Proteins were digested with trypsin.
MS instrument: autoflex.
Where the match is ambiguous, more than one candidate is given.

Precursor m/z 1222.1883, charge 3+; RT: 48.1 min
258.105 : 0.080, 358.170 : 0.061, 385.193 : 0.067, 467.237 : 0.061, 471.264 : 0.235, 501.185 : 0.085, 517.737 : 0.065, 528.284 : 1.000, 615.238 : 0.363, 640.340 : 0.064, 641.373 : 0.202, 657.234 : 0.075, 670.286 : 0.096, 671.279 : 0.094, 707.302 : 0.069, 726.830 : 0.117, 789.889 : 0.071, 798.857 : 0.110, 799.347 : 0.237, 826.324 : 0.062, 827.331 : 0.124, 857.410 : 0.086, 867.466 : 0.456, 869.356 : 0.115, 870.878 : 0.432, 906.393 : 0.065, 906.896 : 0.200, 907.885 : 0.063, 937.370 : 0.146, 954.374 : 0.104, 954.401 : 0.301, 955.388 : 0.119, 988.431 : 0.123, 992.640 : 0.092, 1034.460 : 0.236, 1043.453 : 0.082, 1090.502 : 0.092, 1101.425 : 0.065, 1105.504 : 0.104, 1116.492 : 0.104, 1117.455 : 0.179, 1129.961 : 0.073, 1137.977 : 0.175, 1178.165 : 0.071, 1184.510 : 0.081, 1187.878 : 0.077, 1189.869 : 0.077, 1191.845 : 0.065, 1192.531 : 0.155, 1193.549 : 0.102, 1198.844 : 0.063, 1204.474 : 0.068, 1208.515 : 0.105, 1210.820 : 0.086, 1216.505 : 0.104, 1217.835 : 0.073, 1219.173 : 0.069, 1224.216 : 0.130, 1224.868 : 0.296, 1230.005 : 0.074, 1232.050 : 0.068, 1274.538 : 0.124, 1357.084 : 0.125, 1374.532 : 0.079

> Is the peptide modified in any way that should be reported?
Yes, it bears oxidation on M23 and phosphorylation on S26.

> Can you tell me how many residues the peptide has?
The peptide is 34 residues long.

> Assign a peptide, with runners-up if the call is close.
GAEQDNPNQYSWGENYAGSSGLM(ox)SAS(ph)PELGPAQR
Certainty: 99%

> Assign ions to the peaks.
471.264 y4; 528.284 y5; 641.373 y6; 867.466 y8; 1034.460 y9; 517.737 y9^2; 1105.504 y10; 1192.531 y11; 670.286 y12^2; 726.830 y13^2; 798.857 y15^2; 870.878 y17^2; 906.393 y18^2; 1137.977 y22^2; 1274.538 y24^2; 258.105 b3; 501.185 b5; 615.238 b6; 826.324 b8; 954.401 b9; 1117.455 b10; 1204.474 b11; 857.410 y18-H3PO4^2; 937.370 b9-NH3; 1216.505 prec-NH3^3

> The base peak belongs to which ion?
The ion at m/z 528.284 is y5, corresponding to the last 5 residues (GPAQR), charge 1+.